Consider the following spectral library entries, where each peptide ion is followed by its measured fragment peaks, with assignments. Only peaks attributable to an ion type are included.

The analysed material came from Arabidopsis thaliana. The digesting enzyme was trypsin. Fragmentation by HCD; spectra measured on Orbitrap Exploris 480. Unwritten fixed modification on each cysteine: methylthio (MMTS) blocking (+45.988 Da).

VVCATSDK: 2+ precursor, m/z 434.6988
129.103 ... 16 [y1-H2O]
130.087 ... 10 [y1-NH3]
147.113 ... 24 [y1]
171.077 ... 2 [TS-H2O internal]
171.150 ... 100 [a2]
189.088 ... 2 [TS internal]
193.047 ... 3 [CA-CO internal]
199.145 ... 27 [b2]
221.042 ... 9 [CA internal]
221.079 ... 3 [VC-CO internal]
244.129 ... 2 [y2-H2O]
249.073 ... 2 [VC internal]
262.141 ... 13 [y2]
286.105 ... 3 [TSD-H2O internal]
304.080 ... 2 [CAT-H2O internal]
304.115 ... 5 [TSD internal]
322.090 ... 6 [CAT internal]
331.162 ... 2 [y3-H2O]
349.173 ... 24 [y3]
432.210 ... 3 [y4-H2O]
450.221 ... 23 [y4]
503.247 ... 2 [y5-H2O]
521.258 ... 16 [y5]
652.244 ... 7 [y6-H2O]
670.255 ... 97 [y6]
751.308 ... 2 [y7-H2O]
769.323 ... 24 [y7]
Match confidence: very strong